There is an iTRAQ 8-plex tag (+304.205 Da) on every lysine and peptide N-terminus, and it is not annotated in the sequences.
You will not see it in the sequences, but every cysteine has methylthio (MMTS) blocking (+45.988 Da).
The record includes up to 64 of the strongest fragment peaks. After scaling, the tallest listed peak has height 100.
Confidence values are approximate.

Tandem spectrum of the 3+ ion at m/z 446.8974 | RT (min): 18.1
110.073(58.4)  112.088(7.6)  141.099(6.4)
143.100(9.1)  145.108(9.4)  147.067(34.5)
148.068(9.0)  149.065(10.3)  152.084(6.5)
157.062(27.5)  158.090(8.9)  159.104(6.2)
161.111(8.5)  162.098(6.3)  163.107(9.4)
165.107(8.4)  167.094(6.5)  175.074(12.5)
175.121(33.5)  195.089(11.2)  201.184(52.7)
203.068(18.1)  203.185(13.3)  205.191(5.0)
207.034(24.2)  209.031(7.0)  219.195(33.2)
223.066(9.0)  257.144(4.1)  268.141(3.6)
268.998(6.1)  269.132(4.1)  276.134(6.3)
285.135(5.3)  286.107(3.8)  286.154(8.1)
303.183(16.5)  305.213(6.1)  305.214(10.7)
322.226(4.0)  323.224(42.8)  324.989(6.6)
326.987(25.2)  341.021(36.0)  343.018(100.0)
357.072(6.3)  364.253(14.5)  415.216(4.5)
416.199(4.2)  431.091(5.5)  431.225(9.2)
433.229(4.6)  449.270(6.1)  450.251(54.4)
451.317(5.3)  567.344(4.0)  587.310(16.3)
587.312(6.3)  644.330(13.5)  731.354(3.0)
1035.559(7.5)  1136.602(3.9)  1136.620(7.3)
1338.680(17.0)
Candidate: SDTSGHFQR (firm)
Theoretical neutral mass: 1337.6631 Da
Explained intensity: 29%
Bonds covered: 6 of 8
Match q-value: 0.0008
Taxon: Homo sapiens
Residues whose order the peaks leave open: S1-T3
Identified fragments: imm. H = 110.073, imm. R-NH3 = 112.088, y1-NH3 = 158.090, y1 = 175.121, y2-NH3 = 286.154, y2 = 303.183, cleaved tag = 305.214, a1 = 364.253, y3-NH3 = 433.229, y3 = 450.251, y4 = 587.310, y5 = 644.330, y6 = 731.354, p = 1338.680

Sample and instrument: This sample is of Homo sapiens origin. Recorded for this sample: strain: Calu-3; material: cells. For digestion, trypsin was used. What were the spectra measured on? TripleTOF 5600.